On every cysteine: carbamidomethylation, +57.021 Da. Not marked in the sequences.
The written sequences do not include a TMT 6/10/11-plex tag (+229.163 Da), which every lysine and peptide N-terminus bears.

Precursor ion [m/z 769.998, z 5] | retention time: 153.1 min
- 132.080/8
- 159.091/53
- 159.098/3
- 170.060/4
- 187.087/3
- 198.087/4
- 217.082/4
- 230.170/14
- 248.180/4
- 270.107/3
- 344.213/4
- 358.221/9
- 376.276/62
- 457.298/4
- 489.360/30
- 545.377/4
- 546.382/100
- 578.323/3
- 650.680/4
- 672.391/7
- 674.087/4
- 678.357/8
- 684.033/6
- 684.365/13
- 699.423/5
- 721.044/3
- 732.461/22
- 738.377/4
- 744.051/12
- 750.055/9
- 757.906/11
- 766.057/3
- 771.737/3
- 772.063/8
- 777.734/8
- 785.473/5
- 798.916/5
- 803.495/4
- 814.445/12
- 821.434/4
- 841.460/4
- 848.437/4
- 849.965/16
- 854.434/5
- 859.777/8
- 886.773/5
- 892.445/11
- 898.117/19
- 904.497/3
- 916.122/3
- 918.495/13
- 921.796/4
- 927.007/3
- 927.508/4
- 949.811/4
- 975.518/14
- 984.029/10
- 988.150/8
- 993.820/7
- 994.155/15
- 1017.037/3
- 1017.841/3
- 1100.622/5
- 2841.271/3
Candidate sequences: {"NLSQILSDREEIAHNM[Oxidation]QSTLDDATDAWGIK": 0.90}
Mods: oxidation on M16 | Calculated mass: 3844.9307 Da | Intensity explained: 62% | Neutral mass: 3844.954 Da
What each peak is:
mz,ion
376.276,y1
489.360,y2
546.382,y3
732.461,y4
803.495,y5
916.122,y22^3
344.213,b1
457.298,b2
672.391,b4
785.473,b5
1100.622,b8
757.906,b11^2
814.445,b12^2
849.965,b13^2
918.495,b14^2
975.518,b15^2
650.680,b15^3
358.221,y4-NH3^2
841.460,b13-NH3^2
217.082,int(TD)
159.091,immonium W
230.170,tag ion

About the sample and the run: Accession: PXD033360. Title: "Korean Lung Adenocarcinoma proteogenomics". Material from Homo sapiens was analysed. Sample conditions: material: lung tissue; clinical group: never-smoker lung adenocarcinoma without EGFR or ALK alteration; extract: tryptic peptides, high-pH reversed-phase fraction, global proteome; fraction: 17. Digestion: trypsin. Spectra were recorded on Q Exactive using HCD fragmentation.